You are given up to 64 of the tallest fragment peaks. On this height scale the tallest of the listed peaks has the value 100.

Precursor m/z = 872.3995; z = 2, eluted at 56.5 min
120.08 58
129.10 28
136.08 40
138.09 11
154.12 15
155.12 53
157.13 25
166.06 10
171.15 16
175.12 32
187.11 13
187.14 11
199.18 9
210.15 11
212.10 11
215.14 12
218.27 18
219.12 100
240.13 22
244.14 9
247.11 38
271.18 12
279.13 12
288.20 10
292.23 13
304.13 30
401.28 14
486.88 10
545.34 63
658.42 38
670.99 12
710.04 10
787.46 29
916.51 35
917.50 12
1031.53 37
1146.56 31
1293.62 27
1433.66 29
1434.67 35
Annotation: imm. F at 120.08, y(1) at 175.12, a(2) at 219.12, b(3)-64 at 240.13, b(2) at 247.11, y(2)-17 at 271.18, y(2) at 288.20, b(3) at 304.13, y(3) at 401.28, y(5) at 545.34, y(6) at 658.42, y(7) at 787.46, y(8) at 916.51, y(9) at 1031.53, y(10) at 1146.56, y(11) at 1293.62
First choice: M(+15.99)VGM(+15.99)FDDEEIGSLLR (confidence 99%)
Calculated monoisotopic mass: 1742.7855 Da | Precursor error: -0.6 ppm | Explained intensity: 58% | Cleavages seen: 12 of 14 | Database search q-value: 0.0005 | Measured neutral mass: 1742.784 Da | Order not shown by the fragments: M1-V2, G11-S12

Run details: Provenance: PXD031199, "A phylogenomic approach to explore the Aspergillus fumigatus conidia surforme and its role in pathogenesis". The sample: material: conidial surface peptides (trypsin shaving); medium: potato dextrose agar. Proteins were digested with trypsin. Recorded on Q Exactive HF.